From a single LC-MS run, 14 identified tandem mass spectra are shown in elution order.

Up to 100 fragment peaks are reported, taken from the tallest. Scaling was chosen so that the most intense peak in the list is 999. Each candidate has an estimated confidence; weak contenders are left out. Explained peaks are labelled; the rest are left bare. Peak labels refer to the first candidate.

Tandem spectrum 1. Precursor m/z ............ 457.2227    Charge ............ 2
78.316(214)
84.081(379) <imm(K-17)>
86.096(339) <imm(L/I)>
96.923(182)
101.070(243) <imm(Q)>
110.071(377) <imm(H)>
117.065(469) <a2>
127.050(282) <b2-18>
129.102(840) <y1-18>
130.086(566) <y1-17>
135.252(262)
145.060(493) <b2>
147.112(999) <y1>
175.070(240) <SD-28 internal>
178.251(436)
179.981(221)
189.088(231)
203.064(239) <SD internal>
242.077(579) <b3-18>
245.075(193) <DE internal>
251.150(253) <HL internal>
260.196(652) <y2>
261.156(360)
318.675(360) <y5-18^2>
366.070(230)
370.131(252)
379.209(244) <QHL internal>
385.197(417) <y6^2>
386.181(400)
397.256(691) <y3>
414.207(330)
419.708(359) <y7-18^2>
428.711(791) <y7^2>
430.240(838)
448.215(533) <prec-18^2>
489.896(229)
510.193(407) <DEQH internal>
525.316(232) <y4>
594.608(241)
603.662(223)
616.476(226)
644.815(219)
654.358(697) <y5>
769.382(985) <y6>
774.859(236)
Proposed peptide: GSDEQHLK (confident, 99%)
Mods: none; Molecular formula: C37H60N12O15; Stretches of unproven order: none

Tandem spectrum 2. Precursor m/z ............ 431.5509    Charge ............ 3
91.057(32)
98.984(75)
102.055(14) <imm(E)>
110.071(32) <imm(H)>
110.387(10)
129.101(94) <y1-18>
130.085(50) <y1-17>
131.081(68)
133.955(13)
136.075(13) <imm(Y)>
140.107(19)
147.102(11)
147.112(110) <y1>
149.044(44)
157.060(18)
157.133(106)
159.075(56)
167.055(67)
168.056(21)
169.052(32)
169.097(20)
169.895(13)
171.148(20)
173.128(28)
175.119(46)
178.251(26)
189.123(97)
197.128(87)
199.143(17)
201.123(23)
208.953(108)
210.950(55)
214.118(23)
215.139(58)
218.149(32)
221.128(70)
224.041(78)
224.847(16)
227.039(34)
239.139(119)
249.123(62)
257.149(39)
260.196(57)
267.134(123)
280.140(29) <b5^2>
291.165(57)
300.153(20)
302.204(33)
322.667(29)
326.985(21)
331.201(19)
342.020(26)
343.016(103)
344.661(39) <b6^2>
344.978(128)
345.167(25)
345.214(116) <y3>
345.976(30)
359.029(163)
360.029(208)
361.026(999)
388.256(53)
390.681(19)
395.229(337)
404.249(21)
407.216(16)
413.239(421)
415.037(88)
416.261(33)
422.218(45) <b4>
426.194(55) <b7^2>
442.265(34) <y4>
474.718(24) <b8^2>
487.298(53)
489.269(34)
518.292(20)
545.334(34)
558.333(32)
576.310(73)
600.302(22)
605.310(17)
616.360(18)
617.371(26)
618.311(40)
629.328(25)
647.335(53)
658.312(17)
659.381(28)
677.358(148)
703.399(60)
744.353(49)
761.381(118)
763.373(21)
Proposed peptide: HGINHEYPPTK (fairly confident, 90%)
Mods: none; Molecular formula: C58H85N17O17; Stretches of unproven order: H1-N4, P9-T10
Looks chimeric with: VNENIGSK [z=2] - 214.118 b2, 291.165 y3, 404.249 y4, 518.292 y5, 647.335 y6, 761.381 y7

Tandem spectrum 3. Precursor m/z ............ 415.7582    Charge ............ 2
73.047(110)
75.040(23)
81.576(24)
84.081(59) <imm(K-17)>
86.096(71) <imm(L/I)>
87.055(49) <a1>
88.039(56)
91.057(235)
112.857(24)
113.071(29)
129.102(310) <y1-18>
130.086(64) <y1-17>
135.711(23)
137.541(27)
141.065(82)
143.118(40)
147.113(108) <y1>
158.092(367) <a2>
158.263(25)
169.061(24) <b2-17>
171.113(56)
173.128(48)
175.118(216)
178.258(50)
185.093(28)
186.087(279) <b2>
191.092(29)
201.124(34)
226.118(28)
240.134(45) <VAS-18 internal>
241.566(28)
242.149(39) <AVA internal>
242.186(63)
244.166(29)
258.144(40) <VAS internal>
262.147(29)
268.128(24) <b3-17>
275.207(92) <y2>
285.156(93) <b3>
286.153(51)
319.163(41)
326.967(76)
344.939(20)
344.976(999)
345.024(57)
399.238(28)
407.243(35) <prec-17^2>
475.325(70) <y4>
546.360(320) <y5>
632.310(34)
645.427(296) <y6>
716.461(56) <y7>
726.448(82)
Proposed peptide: NAVASLKK (confident, 99%)
Mods: none; Molecular formula: C36H67N11O11; Stretches of unproven order: S5-L6

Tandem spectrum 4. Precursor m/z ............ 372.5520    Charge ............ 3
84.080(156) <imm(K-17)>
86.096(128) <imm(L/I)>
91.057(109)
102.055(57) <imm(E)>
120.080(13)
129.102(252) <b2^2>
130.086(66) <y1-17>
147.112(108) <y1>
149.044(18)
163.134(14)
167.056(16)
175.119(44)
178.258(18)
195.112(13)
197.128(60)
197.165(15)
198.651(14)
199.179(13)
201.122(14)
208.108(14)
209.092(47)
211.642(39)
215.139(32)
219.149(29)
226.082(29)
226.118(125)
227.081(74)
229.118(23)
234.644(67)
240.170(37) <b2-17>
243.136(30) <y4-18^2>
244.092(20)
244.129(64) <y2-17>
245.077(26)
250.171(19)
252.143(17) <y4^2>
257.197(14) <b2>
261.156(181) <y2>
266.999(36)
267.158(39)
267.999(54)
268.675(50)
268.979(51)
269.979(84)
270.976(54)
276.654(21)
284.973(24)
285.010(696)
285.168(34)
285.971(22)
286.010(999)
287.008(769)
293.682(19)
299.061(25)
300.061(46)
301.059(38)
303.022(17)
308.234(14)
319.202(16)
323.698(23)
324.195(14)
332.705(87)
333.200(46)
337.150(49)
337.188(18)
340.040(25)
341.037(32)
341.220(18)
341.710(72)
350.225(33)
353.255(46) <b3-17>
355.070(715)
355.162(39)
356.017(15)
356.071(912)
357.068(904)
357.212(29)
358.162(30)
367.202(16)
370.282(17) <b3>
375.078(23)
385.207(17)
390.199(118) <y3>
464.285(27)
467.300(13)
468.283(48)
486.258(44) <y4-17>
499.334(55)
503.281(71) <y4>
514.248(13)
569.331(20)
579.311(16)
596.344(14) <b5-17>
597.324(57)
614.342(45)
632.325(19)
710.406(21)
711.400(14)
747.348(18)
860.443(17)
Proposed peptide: KKLENLENK (fairly confident, 90%)
Mods: none; Molecular formula: C48H86N14O16; Stretches of unproven order: E4-N5

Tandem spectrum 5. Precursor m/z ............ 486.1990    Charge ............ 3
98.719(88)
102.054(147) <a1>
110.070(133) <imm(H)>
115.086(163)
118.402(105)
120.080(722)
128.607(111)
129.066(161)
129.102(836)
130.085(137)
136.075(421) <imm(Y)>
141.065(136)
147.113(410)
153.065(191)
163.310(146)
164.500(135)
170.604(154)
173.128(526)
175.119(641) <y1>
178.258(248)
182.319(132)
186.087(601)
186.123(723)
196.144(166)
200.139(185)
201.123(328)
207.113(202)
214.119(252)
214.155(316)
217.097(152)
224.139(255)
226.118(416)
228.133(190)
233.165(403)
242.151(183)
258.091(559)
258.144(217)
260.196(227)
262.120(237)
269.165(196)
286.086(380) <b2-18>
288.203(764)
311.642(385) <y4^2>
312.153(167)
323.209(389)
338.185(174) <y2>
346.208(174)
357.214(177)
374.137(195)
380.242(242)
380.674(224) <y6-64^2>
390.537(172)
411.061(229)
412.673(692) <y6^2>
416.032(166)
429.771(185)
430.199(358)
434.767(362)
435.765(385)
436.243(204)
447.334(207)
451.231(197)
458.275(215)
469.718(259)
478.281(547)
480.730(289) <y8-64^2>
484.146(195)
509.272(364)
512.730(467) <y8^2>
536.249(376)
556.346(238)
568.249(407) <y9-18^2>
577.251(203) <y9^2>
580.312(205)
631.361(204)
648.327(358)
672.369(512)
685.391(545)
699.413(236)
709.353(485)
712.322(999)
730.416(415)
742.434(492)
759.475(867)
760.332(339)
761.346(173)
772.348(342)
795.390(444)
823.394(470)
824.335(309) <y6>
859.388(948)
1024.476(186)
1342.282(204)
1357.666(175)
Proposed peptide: EC[+71.0371]ESISDHM[+15.9949]YR (fairly confident, 90%)
Looks chimeric with: FNEAYAQK [z=2] - 147.113 y1, 262.120 b2, 346.208 y3, 509.272 y4, 580.312 y5, 709.353 y6, 823.394 y7

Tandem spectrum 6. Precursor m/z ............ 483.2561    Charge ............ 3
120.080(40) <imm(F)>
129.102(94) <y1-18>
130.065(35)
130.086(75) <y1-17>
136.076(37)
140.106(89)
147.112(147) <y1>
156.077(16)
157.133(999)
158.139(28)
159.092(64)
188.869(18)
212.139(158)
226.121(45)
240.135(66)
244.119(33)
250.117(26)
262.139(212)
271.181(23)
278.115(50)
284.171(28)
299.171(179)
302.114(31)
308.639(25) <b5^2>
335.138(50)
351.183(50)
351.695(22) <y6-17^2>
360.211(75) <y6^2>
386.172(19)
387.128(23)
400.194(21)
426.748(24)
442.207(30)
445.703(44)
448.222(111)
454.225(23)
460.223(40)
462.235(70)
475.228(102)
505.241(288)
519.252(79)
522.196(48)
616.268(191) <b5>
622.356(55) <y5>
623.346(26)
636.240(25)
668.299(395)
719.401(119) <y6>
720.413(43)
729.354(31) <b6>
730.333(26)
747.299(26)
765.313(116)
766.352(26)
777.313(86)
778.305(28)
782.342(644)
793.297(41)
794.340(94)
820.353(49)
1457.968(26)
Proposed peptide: TNREDIPFNTIK (fairly confident, 90%)
Mods: none; Molecular formula: C63H102N18O21; Stretches of unproven order: T1-D5, F8-I11

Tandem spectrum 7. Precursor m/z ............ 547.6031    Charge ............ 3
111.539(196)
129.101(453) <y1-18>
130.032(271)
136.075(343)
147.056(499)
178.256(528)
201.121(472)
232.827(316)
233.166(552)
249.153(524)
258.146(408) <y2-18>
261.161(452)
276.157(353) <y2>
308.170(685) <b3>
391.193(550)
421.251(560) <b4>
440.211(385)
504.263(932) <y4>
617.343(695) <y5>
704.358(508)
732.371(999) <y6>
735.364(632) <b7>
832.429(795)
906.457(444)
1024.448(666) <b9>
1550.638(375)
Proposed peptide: LGHIQEGC[+71.0371]DILDEK (fairly confident, 90%)

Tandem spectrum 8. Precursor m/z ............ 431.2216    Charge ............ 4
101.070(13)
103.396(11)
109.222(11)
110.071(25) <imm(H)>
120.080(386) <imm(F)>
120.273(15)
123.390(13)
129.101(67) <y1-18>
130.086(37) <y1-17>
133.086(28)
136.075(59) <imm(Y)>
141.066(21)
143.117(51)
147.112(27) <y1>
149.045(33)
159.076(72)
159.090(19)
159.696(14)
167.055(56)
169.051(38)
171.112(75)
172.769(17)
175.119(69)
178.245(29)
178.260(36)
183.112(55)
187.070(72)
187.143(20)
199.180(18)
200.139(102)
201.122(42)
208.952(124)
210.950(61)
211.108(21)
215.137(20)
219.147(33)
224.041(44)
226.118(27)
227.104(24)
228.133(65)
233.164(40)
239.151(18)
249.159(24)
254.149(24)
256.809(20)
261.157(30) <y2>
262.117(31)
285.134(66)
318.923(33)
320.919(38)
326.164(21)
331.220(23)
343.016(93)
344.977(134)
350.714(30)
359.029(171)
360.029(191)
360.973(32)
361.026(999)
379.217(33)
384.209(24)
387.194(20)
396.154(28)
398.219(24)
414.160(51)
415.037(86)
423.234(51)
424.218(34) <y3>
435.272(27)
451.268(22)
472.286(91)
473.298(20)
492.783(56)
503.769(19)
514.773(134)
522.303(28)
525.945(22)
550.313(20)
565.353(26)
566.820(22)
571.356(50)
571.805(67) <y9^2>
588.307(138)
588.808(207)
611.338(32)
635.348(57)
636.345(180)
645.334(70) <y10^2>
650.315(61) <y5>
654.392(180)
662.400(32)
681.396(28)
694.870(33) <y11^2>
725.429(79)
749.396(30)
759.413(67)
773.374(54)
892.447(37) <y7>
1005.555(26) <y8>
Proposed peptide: FGEVFHINKPEYNK (fairly confident, 90%)
Mods: none; Molecular formula: C81H116N20O22; Stretches of unproven order: F1-E3, N8-K9, P10-E11

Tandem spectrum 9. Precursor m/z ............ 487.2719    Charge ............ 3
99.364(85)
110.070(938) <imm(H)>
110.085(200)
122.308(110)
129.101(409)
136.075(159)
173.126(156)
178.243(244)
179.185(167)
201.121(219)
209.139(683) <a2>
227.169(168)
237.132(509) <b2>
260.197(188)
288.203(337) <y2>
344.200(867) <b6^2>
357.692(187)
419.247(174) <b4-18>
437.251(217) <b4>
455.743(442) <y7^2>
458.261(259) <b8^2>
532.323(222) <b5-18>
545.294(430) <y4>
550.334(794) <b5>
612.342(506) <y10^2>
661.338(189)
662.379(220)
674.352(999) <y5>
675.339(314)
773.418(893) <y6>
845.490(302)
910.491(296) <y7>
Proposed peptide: HVSILHVEQELR (confident, 99%)
Mods: none; Molecular formula: C64H106N20O19; Stretches of unproven order: H1-V2, S3-I4, Q9-E10, L11-R12

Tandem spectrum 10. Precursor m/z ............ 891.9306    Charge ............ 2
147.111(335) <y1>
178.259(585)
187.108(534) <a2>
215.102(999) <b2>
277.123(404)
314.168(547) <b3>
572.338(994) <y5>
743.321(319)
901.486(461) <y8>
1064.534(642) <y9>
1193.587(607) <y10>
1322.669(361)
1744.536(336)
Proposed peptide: DVVFEEYNTNPSQLK (confident, 99%)
Mods: none; Molecular formula: C79H119N19O28; Stretches of unproven order: D1-V2, F4-E5, N8-N10, P11-L14

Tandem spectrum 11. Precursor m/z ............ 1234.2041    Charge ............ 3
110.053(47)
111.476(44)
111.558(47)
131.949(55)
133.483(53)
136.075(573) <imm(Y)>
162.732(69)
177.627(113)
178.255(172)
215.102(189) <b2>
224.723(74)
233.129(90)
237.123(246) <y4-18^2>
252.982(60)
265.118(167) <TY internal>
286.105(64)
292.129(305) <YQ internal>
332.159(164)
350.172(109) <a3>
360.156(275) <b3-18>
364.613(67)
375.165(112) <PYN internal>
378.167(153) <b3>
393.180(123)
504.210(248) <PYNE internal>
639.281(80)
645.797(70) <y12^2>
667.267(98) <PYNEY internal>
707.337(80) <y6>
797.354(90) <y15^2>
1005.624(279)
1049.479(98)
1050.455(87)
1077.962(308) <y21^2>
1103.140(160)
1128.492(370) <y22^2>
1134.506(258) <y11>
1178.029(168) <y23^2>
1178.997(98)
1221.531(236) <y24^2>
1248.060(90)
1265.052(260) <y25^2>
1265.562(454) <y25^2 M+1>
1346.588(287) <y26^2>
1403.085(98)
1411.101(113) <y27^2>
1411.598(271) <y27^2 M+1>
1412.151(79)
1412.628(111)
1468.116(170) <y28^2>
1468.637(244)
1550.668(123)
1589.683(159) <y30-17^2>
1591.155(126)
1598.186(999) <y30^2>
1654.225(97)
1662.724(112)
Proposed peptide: [+42.0106]-ATYQPYNEYSSVTGGGFENSESRPGSGESETNTR (fairly confident, 90%)
Mods: acetylation on the N-terminus; Molecular formula: C154H226N44O63; Stretches of unproven order: A1-T2, P5-Y6, G14-N19, S20-S22, P24-E28, S29-R34

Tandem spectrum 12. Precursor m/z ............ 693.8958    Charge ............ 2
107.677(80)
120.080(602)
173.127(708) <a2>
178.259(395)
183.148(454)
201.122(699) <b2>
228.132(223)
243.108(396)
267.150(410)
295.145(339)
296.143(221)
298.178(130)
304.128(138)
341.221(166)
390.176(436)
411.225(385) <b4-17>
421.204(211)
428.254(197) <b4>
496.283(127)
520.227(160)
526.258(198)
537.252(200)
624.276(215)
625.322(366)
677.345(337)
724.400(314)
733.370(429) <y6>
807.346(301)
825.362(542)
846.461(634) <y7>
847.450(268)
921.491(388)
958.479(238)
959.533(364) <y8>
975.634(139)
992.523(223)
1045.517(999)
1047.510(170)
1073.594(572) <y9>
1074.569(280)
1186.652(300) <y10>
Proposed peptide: SLLNLLNETLEK (fairly confident, 90%)
Mods: none; Molecular formula: C61H107N15O21; Stretches of unproven order: S1-L2, N7-K12

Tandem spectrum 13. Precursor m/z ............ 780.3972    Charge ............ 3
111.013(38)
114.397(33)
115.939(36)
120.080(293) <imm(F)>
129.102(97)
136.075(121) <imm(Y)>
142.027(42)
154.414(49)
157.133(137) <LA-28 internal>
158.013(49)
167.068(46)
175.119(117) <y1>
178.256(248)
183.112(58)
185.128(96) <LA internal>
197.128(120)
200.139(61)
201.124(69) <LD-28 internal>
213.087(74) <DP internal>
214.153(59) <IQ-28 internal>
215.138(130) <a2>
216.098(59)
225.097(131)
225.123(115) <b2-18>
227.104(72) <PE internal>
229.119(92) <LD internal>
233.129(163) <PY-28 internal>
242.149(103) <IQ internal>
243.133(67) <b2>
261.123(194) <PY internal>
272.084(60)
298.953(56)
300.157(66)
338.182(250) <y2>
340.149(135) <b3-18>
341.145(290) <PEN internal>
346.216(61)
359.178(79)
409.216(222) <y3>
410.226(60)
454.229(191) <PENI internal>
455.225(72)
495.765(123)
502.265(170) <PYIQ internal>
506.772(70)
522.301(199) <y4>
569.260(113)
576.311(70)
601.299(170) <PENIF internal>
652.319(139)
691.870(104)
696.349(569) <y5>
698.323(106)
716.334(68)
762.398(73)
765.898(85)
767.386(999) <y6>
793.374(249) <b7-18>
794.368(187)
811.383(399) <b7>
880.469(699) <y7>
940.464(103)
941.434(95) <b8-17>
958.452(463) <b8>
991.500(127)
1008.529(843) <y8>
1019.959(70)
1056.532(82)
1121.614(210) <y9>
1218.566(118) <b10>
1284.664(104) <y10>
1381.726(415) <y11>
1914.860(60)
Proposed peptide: ELDPENIFPYIQLAC[+71.0371]LAYR (fairly confident, 90%)

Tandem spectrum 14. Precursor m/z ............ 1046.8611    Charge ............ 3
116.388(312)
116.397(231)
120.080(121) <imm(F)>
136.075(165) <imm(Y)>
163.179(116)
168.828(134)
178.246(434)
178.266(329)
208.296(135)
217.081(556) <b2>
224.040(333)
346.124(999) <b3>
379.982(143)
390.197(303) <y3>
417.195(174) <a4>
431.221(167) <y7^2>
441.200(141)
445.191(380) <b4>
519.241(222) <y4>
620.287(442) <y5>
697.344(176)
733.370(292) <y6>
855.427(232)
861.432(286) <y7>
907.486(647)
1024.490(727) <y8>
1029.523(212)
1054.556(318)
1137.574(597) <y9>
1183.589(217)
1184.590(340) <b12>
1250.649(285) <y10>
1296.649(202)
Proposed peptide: SEEVPQGSTLGVDFIDTLLLYQLTENEK (fairly confident, 90%)
Mods: none; Molecular formula: C139H220N32O50; Stretches of unproven order: S1-E2, P5-V12, D13-L18, N26-K28

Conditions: Conditions of this sample: organism: Saccharomyces cerevisiae. Proteolysis: trypsin. Dissociation method: HCD.